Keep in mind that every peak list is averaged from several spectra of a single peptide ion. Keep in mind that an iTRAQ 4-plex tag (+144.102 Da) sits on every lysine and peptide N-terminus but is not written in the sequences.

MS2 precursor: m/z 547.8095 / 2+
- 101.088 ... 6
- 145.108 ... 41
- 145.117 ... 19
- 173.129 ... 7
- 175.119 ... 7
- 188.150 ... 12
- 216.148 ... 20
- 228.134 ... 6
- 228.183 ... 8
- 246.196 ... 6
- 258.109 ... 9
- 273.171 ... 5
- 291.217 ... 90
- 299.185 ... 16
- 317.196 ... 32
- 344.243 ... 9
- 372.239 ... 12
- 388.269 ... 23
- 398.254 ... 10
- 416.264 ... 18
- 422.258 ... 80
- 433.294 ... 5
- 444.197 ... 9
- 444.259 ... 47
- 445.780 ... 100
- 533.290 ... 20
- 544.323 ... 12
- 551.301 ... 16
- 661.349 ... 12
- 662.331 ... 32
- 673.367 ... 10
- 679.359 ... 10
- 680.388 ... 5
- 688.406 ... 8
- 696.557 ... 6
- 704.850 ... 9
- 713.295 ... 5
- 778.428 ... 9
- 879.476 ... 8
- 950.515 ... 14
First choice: ATVQEMK
Confidence: very high
Modifications: only the fixed ones; Calculated mass: 1093.6045 Da; Backbone bonds with an ion: 6 of 6; Protein: Thylakoid lumenal 29 kDa protein, chloroplastic (TL29, P82281); Location: 250-256; Taxon: Arabidopsis thaliana
Peak identities:
cleaved tag	145.108
a1+	188.150
b1+	216.148
int VQ	228.134
int QE	258.109
y1+	291.217
b2-H2O+	299.185
b2+	317.196
a3+	388.269
b3-H2O+	398.254
b3+	416.264
y2+	422.258
y3-H2O+	533.290
b4+	544.323
y3+	551.301
y4-H2O+	661.349
y4-NH3+	662.331
b5+	673.367
y4+	679.359
y5+	778.428
y6+	879.476

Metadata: The sample was taken from Arabidopsis thaliana. The fragmentation method was HCD.